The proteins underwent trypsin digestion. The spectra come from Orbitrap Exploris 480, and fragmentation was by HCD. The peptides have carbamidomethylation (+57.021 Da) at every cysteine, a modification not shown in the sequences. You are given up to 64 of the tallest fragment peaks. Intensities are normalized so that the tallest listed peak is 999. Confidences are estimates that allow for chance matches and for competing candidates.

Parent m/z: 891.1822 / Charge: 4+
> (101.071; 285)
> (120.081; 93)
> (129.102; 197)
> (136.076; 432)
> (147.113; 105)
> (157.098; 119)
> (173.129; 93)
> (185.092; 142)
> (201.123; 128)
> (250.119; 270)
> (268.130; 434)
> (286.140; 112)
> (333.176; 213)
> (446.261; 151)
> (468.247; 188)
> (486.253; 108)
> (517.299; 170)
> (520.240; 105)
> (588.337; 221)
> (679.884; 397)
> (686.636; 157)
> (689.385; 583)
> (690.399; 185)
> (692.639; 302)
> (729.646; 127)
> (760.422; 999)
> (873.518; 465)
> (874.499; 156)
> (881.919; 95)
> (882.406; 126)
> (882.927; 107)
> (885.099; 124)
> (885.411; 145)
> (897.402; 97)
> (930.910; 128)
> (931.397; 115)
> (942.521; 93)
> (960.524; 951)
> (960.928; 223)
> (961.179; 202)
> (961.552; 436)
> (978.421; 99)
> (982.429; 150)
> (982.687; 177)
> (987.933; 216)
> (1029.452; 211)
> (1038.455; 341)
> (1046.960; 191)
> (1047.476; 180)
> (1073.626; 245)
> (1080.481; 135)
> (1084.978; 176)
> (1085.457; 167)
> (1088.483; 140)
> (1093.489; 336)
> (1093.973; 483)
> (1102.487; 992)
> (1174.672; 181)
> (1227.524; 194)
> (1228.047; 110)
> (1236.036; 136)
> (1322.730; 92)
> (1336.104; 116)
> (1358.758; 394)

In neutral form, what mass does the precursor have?
3560.700 Da, i.e. (m/z − 1.00728) × 4.

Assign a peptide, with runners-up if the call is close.
#1 LGYADNNTETTQASHQENTQPSTISLATAAIADK (very strong, 99%)

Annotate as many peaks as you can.
y1 147.113, y3 333.176, y4 446.261, y5 517.299, y6 588.337, y7 689.385, y8 760.422, y9 873.518, y11 1073.626, y12 1174.672, y14 1358.758, y14++ 679.884, b5 520.240, b9 978.421, b17++ 930.910, b18++ 987.933, b19++ 1038.455, b20++ 1102.487, y1-H2O 129.102, y10-H2O 942.521, b19-H2O++ 1029.452, b20-H2O++ 1093.489, b20-NH3++ 1093.973, b23-H2O++ 1236.036, b25-H2O++ 1336.104, PS-CO internal 157.098, IS-CO internal 173.129, PS internal 185.092, IS internal 201.123, PST-H2O internal 268.130, PST internal 286.140, imm Q 101.071, imm Y 136.076

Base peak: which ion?
m/z 760.422 represents y8, namely the last 8 residues (ATAAIADK), charge 1+.

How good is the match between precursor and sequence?
Referenced to the computed m/z of 891.1789, the error is +3.7 ppm.

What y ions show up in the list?
y1, y3, y4, y5, y6, y7, y8, y9, y11, y12 and y14.